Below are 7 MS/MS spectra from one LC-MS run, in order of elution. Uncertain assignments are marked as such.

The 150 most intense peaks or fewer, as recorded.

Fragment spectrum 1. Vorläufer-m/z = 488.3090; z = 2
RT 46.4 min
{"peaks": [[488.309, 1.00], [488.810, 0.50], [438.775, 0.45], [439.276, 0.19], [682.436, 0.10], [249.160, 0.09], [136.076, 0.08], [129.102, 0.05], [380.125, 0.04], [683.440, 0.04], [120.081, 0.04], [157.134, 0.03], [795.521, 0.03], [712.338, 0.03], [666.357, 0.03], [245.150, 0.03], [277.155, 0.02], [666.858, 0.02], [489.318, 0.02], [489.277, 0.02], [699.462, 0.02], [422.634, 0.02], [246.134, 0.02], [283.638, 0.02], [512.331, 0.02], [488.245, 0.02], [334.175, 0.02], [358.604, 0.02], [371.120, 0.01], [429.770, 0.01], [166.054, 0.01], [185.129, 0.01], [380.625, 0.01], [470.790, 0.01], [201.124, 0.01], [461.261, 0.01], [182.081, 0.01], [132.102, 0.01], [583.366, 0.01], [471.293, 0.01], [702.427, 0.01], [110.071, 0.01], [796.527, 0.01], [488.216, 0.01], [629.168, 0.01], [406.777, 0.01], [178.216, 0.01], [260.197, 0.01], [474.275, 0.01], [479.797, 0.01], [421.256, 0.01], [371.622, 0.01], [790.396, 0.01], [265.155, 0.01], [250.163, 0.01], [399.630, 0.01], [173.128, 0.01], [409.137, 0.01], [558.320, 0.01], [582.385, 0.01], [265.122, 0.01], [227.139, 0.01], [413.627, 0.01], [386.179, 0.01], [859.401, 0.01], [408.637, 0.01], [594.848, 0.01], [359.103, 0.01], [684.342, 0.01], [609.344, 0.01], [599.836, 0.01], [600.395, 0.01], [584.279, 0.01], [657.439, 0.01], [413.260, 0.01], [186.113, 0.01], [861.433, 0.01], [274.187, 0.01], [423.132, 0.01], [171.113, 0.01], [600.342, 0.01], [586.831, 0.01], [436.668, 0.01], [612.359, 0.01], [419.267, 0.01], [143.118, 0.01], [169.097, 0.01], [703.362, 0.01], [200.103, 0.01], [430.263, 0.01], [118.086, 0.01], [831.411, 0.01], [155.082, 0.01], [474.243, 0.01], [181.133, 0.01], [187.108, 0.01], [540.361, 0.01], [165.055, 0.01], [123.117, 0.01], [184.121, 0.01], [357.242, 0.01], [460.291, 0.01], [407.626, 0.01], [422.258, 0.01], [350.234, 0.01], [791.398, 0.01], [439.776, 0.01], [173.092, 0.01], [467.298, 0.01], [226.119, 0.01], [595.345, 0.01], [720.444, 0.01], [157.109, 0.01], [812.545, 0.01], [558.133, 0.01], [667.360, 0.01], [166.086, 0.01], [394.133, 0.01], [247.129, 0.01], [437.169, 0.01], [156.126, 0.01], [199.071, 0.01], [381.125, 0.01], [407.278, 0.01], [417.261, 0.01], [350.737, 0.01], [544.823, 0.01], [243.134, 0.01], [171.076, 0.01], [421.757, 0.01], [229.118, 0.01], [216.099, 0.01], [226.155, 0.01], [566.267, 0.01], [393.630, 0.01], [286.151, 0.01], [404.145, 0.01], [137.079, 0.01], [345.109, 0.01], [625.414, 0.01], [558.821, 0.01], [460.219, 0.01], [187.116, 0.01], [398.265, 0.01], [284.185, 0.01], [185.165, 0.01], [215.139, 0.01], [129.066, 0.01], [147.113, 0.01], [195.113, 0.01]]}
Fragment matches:
- y1, 118.086
- y2, 274.187
- y6, 699.462
- y6 2+, 350.234
- y7, 812.545
- y7 2+, 406.777
- b2, 277.155
- b3, 334.175
- b6, 702.427
- b7 2+, 429.770
- y3-NH3, 413.260
- y4-NH3, 512.331
- y5-NH3, 625.414
- y6-NH3, 682.436
- y7-NH3, 795.521
- y7-NH3 2+, 398.265
- b7-NH3 2+, 421.256
- a2, 249.160
- precursor-NH3 2+, 479.797
- precursor 2+, 488.309
- immonium Y, 136.076
- immonium Y iso1, 137.079
- a2 iso1, 250.163
- y6 2+ iso1, 350.737
- y7 2+ iso1, 407.278
- b7-NH3 2+ iso1, 421.757
- precursor 2+ iso1, 488.810
- y6-NH3 iso1, 683.440
- y7-NH3 iso1, 796.527
Hits:
* YLGIVRRV (confidence 70%)
Neutral mass: 974.603 Da

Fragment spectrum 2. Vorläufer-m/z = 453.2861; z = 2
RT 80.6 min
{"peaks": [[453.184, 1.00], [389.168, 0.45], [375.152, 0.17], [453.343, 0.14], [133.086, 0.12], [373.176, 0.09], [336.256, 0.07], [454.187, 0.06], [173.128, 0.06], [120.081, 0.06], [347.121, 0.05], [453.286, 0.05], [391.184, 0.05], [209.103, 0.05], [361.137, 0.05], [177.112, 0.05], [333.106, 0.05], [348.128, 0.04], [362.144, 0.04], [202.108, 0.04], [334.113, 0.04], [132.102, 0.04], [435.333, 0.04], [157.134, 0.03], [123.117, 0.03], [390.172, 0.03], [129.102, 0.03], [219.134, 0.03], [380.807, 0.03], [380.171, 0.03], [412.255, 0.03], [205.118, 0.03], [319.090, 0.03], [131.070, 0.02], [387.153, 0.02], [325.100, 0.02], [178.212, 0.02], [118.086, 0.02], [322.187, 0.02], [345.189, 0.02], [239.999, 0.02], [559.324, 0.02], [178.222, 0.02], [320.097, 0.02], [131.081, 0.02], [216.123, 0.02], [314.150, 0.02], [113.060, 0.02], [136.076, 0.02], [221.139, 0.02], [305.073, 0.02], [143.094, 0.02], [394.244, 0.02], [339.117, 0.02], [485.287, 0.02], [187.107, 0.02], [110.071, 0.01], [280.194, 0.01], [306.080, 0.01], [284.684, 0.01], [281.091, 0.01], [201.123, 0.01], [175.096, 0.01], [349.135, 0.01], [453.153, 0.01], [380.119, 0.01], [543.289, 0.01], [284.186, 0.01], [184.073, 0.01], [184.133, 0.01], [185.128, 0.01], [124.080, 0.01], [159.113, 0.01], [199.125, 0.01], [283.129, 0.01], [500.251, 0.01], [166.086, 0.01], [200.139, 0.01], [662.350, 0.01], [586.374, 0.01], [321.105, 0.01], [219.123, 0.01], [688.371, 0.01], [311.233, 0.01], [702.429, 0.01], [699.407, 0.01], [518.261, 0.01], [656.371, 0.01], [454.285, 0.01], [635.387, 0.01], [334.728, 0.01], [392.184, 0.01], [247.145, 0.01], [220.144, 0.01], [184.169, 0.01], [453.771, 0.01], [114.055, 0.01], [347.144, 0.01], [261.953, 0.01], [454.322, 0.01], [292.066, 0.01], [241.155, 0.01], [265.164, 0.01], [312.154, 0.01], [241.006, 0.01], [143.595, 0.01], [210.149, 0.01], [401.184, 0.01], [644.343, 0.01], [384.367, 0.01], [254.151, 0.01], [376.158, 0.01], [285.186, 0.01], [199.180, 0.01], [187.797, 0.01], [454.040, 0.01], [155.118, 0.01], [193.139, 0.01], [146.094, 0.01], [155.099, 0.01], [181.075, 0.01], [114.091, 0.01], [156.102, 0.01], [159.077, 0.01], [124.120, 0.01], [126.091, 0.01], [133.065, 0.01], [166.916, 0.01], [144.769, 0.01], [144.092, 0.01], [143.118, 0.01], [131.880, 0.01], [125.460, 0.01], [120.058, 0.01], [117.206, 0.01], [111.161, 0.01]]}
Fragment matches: no assignments
Hits: no peptide assigned
Neutral mass: 904.558 Da

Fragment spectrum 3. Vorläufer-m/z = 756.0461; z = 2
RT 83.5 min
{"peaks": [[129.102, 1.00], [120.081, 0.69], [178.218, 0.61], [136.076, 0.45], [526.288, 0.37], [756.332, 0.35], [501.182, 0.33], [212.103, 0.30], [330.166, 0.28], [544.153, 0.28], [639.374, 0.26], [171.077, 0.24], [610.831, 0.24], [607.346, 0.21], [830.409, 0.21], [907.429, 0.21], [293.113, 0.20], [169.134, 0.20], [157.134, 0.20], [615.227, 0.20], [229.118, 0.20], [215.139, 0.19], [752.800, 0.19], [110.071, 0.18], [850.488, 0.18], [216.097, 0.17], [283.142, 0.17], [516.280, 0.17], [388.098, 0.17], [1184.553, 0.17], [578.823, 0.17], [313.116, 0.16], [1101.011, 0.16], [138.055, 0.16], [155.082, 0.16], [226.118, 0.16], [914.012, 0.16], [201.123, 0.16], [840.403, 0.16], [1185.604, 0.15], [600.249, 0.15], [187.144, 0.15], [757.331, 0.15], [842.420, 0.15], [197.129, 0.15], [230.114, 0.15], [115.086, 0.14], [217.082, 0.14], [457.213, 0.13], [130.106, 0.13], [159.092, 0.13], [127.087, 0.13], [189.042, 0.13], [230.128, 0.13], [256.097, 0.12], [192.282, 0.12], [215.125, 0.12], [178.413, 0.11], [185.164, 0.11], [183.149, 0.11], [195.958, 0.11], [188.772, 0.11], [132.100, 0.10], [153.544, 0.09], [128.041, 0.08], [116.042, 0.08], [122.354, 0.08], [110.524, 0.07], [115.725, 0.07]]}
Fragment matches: no assignments
Hits: no peptide assigned
Neutral mass: 1510.078 Da

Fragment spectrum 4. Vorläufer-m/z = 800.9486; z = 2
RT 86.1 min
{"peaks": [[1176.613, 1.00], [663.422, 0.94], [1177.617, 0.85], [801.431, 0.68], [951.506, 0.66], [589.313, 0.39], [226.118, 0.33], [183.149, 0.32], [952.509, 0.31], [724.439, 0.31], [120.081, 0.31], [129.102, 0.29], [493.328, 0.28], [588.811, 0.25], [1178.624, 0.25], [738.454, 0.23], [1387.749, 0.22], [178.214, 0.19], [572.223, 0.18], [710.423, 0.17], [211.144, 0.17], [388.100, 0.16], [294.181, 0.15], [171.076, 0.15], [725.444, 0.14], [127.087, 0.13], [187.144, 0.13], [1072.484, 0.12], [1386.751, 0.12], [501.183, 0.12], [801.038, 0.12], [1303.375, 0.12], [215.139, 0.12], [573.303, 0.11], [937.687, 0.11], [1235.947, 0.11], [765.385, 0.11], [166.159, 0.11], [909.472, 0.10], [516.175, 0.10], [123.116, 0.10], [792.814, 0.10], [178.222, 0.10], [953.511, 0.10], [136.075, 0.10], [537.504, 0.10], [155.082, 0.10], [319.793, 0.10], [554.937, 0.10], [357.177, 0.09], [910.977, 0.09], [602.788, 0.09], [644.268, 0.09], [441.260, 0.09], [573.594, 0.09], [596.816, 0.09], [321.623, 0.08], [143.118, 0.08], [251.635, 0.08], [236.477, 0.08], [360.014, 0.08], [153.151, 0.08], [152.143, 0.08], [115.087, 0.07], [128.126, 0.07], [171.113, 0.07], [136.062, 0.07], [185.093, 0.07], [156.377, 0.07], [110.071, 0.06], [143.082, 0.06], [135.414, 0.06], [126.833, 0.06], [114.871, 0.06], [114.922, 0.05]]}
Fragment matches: no assignments
Hits: no peptide assigned
Neutral mass: 1599.883 Da

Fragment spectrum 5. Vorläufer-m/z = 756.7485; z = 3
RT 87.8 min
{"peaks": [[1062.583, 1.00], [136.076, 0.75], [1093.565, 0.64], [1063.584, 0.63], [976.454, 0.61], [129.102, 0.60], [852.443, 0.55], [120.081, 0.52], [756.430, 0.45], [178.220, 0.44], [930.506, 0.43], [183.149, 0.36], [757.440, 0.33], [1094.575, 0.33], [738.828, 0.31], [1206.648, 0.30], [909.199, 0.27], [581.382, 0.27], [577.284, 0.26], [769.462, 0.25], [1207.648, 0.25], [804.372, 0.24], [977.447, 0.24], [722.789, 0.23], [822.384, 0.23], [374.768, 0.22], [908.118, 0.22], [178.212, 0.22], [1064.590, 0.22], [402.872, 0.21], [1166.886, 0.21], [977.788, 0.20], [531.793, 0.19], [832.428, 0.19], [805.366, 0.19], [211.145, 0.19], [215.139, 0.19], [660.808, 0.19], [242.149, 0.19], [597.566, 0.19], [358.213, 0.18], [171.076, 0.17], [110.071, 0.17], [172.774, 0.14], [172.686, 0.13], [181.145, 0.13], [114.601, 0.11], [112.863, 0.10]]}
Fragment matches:
- y6, 577.284
- y8, 852.443
- y10, 1062.583
- y10 2+, 531.793
- b3, 242.149
- b9, 930.506
- b10, 1093.565
- b11, 1206.648
- internal-LP-CO, 183.149
- internal-LP, 211.145
- internal-PLF, 358.213
- immonium F, 120.081
- immonium Y, 136.076
- y10 iso1, 1063.584
- y10 iso2, 1064.590
- b10 iso1, 1094.575
- b11 iso1, 1207.648
Hits:
* AGIENKFGLYLPLFKPSVSTS (confidence 90%)
Modified residues: none; Protein match: Electrogenic aspartate/glutamate antiporter SLC25A13, mitochondrial (SLC25A13, Q9UJS0); Neutral mass: 2267.224 Da

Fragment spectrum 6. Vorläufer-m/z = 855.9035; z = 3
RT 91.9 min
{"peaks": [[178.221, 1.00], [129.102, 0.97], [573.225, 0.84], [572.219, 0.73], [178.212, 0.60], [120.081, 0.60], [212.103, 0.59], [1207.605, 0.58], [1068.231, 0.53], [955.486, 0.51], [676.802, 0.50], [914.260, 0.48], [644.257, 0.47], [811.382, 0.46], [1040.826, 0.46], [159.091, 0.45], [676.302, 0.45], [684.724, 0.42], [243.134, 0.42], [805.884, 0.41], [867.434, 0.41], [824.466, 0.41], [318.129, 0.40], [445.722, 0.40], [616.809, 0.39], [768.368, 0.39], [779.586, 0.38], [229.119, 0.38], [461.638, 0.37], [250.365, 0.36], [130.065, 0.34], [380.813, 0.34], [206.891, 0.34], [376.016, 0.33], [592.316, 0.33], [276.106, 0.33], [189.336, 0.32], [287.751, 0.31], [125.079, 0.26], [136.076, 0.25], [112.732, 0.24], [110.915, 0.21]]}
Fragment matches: no assignments
Hits: no confident match
Neutral mass: 2564.689 Da

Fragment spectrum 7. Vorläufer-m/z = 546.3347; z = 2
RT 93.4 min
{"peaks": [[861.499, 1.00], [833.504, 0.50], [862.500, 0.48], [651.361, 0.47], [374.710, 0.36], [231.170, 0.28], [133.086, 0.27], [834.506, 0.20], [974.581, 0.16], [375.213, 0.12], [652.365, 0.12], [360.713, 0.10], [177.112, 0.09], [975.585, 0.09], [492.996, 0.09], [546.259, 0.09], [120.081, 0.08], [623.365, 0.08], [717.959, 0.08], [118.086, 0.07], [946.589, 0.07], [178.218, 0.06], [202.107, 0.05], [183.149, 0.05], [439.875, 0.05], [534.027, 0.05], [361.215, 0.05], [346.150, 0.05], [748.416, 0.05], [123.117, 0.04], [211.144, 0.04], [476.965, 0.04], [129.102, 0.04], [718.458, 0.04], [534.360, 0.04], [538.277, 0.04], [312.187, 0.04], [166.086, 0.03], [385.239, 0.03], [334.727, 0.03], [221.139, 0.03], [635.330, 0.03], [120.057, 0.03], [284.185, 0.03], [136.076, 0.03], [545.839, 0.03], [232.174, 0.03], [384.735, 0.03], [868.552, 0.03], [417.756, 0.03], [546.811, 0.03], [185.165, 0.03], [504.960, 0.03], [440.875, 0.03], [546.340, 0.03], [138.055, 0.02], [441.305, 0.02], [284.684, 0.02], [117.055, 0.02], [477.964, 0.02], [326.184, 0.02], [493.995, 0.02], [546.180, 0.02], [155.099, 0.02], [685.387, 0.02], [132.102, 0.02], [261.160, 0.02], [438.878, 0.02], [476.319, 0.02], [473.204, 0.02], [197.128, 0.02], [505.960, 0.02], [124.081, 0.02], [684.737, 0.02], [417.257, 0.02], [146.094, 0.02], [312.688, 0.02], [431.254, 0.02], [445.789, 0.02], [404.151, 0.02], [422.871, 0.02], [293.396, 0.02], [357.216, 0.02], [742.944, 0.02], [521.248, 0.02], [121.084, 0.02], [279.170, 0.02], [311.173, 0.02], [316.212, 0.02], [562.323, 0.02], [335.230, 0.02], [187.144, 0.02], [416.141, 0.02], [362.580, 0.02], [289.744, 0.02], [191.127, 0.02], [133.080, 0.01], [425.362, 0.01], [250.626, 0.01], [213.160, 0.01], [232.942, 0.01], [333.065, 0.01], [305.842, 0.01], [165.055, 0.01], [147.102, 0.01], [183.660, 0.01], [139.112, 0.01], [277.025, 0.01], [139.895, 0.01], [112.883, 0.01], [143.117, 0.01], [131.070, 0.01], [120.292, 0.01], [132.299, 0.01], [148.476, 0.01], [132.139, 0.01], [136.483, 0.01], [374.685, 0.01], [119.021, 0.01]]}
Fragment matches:
- y1, 118.086
- y2, 231.170
- y4, 441.305
- b4, 538.277
- b5, 651.361
- b5 2+, 326.184
- b6, 748.416
- b6 2+, 374.710
- b7, 861.499
- b7 2+, 431.254
- b8, 974.581
- y2-H2O, 213.160
- b4-NH3, 521.248
- a5, 623.365
- a7, 833.504
- a8, 946.589
- internal-LP-CO, 183.149
- internal-LP, 211.144
- immonium F, 120.081
- immonium Y, 136.076
- immonium F iso1, 121.084
- y2 iso1, 232.174
- b6 2+ iso1, 375.213
- b5 iso1, 652.365
- a7 iso1, 834.506
- b7 iso1, 862.500
- b8 iso1, 975.585
Hits:
* ARFYLPILV (confidence 85%)
Modified residues: none; Protein match: Glycosyltransferase 8 domain-containing protein 1 (GLT8D1, Q68CQ7); Neutral mass: 1090.655 Da

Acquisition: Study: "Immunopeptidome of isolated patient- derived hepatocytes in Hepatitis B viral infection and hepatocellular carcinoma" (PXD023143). The sample was prepared from Homo sapiens. The sample: extract: HLA-I bound peptides (immunoprecipitation). Data were acquired on peptides that had not been treated with a protease. MS/MS on Orbitrap Fusion Lumos, fragmentation by HCD.